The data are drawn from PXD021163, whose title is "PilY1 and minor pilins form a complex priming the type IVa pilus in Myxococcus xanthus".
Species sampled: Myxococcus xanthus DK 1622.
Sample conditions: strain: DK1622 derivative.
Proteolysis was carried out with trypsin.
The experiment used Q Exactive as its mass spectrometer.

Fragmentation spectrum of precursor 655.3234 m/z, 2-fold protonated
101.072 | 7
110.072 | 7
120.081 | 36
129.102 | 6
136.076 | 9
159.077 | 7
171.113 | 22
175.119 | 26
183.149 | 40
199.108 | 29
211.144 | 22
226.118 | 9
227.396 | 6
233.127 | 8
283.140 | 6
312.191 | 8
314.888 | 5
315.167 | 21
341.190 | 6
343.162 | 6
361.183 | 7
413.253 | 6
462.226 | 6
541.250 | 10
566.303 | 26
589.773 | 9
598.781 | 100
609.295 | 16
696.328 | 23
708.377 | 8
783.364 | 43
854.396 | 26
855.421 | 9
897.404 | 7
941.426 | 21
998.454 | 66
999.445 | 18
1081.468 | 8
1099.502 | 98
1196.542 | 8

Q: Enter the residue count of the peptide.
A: 13 amino acid residues.

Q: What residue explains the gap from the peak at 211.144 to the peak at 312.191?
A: Gap of 101.047 observed, consistent with residue mass 101.048 for threonine (T).

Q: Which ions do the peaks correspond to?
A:
y1	175.119
y3	361.183
y4	462.226
y5	609.295
y6	696.328
y7	783.364
y8	854.396
y9	941.426
y10	998.454
y11	1099.502
y12	1196.542
y12^2	598.781
b2	211.144
b3	312.191
y11-18^2	541.250
y12-18^2	589.773
a2	183.149
internal TG	159.077
internal PT-28	171.113
internal PT	199.108
internal PTGS	343.162
immonium F	120.081

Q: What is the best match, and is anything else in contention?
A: LPTGSASSFTGER
Confidence in the match: 99%
Alternatives: none

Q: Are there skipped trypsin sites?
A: No missed sites.